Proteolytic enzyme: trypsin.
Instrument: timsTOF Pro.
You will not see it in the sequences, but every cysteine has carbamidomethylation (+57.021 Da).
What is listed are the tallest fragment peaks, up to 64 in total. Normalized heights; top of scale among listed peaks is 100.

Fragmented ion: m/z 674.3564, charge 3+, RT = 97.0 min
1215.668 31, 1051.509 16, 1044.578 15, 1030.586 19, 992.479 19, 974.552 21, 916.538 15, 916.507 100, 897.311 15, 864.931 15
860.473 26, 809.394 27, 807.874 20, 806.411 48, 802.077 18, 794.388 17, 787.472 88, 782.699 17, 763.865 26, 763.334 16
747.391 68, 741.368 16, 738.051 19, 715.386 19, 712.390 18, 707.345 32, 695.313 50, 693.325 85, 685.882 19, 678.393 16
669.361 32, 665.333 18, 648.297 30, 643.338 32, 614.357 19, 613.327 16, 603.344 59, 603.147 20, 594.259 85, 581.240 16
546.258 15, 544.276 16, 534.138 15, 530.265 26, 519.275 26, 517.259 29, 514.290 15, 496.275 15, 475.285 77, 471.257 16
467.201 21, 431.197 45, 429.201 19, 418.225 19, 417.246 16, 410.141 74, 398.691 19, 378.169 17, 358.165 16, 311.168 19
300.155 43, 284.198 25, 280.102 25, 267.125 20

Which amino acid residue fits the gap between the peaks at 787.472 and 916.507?
Difference 129.035, in line with glutamate (E) (residue mass 129.043).

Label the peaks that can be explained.
475.285 (y4), 603.344 (y5), 787.472 (y7), 916.507 (y8), 1215.668 (y11), 410.141 (b3), 594.259 (b5), 693.325 (b6), 806.411 (b7), 992.479 (b9), 665.333 (a6), 284.198 (internal LAV), 300.155 (internal LAD), 429.201 (internal ADIE), 431.197 (internal DMLA)

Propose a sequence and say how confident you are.
YDMLAVLADIELAQSIQK [99%]

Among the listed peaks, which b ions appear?
b3, b5, b6, b7 and b9.

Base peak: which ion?
At m/z 916.507 the ion is y8, which denotes the last 8 residues (ELAQSIQK), charge 1+.

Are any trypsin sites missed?
Missed sites: 0.

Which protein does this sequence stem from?
Poly [ADP-ribose] polymerase (EDS130_LOCUS13543, A0A814EN69, Adineta ricciae), residues 315 to 332; number of other genes with the same peptide: 8.